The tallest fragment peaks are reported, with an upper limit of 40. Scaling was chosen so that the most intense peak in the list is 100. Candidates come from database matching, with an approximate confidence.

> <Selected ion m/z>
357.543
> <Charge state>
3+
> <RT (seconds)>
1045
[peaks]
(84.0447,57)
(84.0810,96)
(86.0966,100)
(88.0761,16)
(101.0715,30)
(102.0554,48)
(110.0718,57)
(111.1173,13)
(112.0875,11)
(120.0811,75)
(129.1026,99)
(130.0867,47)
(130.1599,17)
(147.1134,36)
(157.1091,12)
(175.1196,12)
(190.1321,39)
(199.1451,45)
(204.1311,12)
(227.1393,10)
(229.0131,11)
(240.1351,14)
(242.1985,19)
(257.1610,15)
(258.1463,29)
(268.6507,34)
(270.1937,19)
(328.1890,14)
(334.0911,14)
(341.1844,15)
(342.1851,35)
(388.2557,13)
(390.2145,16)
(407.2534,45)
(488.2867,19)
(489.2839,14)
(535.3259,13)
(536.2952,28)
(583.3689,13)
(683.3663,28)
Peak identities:
y1	147.1134
y3	388.2557
y4	535.3259
b2	270.1937
b3	407.2534
b3^2+	204.1311
b4	536.2952
b4^2+	268.6507
b5	683.3663
b5^2+	342.1851
y1-18	129.1026
y1-17	130.0867
y2-18	257.1610
y2-17	258.1463
b6-17^2+	390.2145
a2	242.1985
imm E-18	84.0447
imm K-17	84.0810
imm L/I	86.0966
imm Q	101.0715
imm E	102.0554
imm H	110.0718
imm R-17	112.0875
imm F	120.0811
Best candidate: RIHEFLQK
Certainty: 99%
Modifications: none | Chemical formula: C49H79N15O12 | Theoretical neutral mass: 1069.6033 Da | Matched intensity: 78% | Bond coverage: 5 of 7 | Precursor neutral mass: 1069.607 Da | Residues the ladder does not order: R1-I2, L6-Q7

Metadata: Conditions of this sample: organism: Arabidopsis thaliana; strain: Columbia; material: submerged culture medium; genotype: wild type; medium: B5 liquid medium with 1% sucrose; extract: Lys-C/trypsin digest. Digestion was done with trypsin. MS/MS on Q Exactive, fragmentation by HCD.